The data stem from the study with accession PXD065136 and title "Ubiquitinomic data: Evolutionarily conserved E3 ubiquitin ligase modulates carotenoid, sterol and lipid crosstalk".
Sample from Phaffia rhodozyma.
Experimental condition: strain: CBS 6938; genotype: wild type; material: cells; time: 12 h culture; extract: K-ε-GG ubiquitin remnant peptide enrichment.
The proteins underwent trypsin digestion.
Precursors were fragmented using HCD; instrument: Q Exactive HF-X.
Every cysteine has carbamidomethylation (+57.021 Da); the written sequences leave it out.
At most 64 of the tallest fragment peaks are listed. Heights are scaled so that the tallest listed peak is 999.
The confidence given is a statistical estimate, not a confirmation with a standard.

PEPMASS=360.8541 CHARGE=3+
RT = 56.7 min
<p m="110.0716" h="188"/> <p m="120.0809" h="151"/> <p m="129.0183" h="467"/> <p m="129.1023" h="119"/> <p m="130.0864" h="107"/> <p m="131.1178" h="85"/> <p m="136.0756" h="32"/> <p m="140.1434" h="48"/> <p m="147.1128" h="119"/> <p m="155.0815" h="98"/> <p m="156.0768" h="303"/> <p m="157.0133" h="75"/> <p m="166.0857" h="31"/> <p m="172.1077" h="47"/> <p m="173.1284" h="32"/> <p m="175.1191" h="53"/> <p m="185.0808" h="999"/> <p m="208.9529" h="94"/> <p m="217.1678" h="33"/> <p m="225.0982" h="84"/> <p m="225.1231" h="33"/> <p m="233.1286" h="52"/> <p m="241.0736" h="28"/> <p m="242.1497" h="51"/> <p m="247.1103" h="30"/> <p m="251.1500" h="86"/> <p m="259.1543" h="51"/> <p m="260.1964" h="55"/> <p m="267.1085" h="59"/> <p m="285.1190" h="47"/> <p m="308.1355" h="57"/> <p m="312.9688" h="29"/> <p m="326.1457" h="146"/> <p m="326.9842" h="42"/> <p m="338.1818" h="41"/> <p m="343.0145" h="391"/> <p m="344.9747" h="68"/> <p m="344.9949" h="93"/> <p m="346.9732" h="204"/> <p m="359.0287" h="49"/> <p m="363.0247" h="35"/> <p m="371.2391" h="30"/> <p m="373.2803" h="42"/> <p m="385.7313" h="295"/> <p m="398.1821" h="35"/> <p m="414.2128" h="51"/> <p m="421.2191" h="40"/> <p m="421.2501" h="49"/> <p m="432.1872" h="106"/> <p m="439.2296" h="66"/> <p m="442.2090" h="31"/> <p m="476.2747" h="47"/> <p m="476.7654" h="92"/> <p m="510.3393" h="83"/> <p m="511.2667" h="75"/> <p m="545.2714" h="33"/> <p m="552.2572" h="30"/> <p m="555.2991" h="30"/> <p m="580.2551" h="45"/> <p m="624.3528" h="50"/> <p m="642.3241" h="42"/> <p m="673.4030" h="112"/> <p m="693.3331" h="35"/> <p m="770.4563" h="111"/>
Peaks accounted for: 156.0768 = y1 | 285.1190 = y2 | 432.1872 = y3 | 545.2714 = y4 | 642.3241 = y5 | 326.1457 = b3 | 439.2296 = b4 | 267.1085 = y2-H2O | 308.1355 = b3-H2O | 421.2191 = b4-H2O | 110.0716 = immonium H | 120.0809 = immonium F
First choice: TSHLPLFEH (confidence 99%)
Formula: C50H73N13O14 | Calculated mass: 1079.5400 Da | Mass error: +0.4 ppm | Cleavages seen: 6 of 8 | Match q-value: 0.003 | Taxon: Phaffia rhodozyma | Observed mass: 1079.540 Da | Residues whose order the peaks leave open: T1-H3